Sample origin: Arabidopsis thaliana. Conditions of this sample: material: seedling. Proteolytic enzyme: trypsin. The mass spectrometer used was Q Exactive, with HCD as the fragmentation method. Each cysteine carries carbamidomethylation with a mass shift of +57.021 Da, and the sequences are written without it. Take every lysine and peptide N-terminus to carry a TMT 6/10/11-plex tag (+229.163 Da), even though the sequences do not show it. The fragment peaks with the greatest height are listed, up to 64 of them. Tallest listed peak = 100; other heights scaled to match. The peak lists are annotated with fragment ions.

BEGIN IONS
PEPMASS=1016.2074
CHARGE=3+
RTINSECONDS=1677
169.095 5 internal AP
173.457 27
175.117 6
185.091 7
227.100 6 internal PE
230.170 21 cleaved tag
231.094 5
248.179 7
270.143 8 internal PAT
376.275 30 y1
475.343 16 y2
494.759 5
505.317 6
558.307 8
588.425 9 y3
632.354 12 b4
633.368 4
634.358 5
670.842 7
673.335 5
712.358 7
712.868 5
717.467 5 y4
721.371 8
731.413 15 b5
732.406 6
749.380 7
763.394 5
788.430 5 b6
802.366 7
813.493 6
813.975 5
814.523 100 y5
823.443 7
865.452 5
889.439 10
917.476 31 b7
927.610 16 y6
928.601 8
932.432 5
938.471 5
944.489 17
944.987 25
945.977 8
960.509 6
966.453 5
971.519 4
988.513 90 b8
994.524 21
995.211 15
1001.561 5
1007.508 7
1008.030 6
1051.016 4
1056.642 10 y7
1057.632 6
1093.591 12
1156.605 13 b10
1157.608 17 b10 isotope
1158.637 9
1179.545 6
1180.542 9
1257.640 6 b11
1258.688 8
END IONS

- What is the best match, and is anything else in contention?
    ATTEVGEAPATTTEAETTELPEIVK [99%]

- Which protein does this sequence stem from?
  Protein CURVATURE THYLAKOID 1B, chloroplastic (CURT1B, Q8LCA1), residues 64 to 88; number of other genes with the same peptide: 1.

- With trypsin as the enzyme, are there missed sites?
  No missed sites.

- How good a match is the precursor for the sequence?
  theoretical_mz=1016.2076; error=-0.2 ppm.

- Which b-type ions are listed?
  b4, b5, b6, b7, b8, b10 and b11.